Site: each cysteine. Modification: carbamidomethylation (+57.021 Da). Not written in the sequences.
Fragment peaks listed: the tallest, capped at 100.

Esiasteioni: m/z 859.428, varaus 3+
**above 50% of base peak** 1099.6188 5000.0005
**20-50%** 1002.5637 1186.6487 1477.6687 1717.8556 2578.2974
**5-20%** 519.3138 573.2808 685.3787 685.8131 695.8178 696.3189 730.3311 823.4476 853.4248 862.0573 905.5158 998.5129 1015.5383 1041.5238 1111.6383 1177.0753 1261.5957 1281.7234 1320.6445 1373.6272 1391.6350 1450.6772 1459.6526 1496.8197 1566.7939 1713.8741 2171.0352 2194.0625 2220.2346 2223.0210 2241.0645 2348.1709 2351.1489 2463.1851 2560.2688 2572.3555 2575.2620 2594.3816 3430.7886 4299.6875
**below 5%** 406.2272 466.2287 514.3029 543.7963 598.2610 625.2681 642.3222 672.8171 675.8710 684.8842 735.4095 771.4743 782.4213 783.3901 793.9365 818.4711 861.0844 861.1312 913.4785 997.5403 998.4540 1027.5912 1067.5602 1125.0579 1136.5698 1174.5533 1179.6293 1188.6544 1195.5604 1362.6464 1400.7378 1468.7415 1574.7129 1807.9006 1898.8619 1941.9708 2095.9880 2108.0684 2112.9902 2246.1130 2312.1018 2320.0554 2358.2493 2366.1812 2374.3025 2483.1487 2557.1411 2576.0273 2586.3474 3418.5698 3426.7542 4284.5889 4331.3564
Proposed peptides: {"TDTYVAHITCLDSPPSWLLATSK": "probable, 90%"}
From protein: Intermembrane lipid transfer protein VPS13-like C-terminal domain-containing protein (BJG266_LOCUS45013, A0A816EV46)
Neutral mass: 2575.262 Da
Order not shown by the fragments: T1-D12, W17-L18, A20-K23
Assignments: 406.2272 y4 | 519.3138 y5 | 695.8178 b12^2 | 696.3189 b12^2 13C | 730.3311 b13-18^2 | 818.4711 y7 | 853.4248 prec-18^3 | 905.5158 y8 | 1002.5637 y9 | 1099.6188 y10 | 1186.6487 y11 | 1459.6526 b13-18 | 1477.6687 b13 | 1574.7129 b14 | 2171.0352 b19

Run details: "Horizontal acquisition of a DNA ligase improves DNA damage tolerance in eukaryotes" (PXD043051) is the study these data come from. The sample derives from Adineta vaga. The protease here was trypsin. The measurements were made on timsTOF Pro.